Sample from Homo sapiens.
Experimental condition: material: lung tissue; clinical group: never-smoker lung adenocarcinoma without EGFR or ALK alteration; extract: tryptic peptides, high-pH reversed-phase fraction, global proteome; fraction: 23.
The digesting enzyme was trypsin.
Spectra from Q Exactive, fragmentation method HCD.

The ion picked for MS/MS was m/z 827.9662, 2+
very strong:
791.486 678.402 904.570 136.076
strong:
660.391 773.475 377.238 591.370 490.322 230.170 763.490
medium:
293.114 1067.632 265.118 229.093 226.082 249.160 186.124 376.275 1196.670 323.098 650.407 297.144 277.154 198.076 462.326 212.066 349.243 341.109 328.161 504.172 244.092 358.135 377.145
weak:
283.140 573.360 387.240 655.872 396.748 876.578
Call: [TMT6plex]-FITSILYENNVI
ID confidence: near certain, 99%
Mods: a TMT 6/10/11-plex tag on the N-terminus | Calculated monoisotopic mass: 1653.9181 Da | Error: -0.1 ppm | Matched intensity: 90% | Bonds covered: 8 of 11 | Protein match: Epithelial cell adhesion molecule (EPCAM, P16422) | Location: 180-191 | Organism: Homo sapiens | Stretches of unproven order: N9-I12
Fragment assignments:
  377.238 b1
  490.322 b2
  591.370 b3
  678.402 b4
  791.486 b5
  904.570 b6
  1067.632 b7
  1196.670 b8
  573.360 b3-H2O
  660.391 b4-H2O
  773.475 b5-H2O
  349.243 a1
  462.326 a2
  650.407 a4
  763.490 a5
  876.578 a6
  226.082 EN-H2O internal
  229.093 NN internal
  244.092 EN internal
  249.160 LY-CO internal
  265.118 YE-CO internal
  277.154 LY internal
  293.114 YE internal
  328.161 NNV internal
  358.135 ENN internal
  136.076 imm. Y
  230.170 tag ion